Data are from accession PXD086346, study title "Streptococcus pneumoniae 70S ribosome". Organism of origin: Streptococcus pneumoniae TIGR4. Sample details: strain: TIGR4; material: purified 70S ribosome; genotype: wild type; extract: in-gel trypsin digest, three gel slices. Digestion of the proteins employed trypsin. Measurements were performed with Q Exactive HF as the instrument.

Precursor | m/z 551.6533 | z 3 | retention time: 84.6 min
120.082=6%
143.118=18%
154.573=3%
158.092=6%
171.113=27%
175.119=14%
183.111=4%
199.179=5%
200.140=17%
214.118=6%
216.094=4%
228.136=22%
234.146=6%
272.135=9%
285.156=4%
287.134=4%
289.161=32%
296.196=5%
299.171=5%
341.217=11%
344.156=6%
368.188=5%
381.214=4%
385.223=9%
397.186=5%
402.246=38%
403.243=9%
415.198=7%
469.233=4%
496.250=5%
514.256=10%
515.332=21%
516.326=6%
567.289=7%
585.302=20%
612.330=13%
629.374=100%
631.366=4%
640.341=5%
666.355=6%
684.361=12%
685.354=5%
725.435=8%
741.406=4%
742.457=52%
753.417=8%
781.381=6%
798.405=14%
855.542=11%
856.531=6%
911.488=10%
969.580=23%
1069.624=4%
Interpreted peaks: 175.119 (y1) | 289.161 (y3) | 402.246 (y4) | 515.332 (y5) | 629.374 (y6) | 742.457 (y7) | 855.542 (y8) | 969.580 (y9) | 171.113 (b2) | 299.171 (b4) | 514.256 (b6) | 585.302 (b7) | 684.361 (b8) | 798.405 (b9) | 911.488 (b10) | 158.092 (y1-NH3) | 272.135 (y3-NH3) | 385.223 (y4-NH3) | 725.435 (y7-NH3) | 368.188 (b5-H2O) | 496.250 (b6-H2O) | 567.289 (b7-H2O) | 666.355 (b8-H2O) | 781.381 (b9-NH3) | 143.118 (a2) | 200.140 (int. NI-CO) | 214.118 (int. VN) | 228.136 (int. NI) | 285.156 (int. AVN) | 287.134 (int. SQA) | 341.217 (int. NII) | 344.156 (int. AGSQ)
Best candidate: VAAGSQAVNIINLLGGR
Conf.: 99%
Chemical formula: C71H125N23O22; Theoretical neutral mass: 1651.9370 Da; Error: +0.7 ppm; Intensity explained: 82%; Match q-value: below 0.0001; From protein: PTS system glucose-specific EIICBA component (exp5, P35595); Residues: 470-486; Neutral mass: 1651.938 Da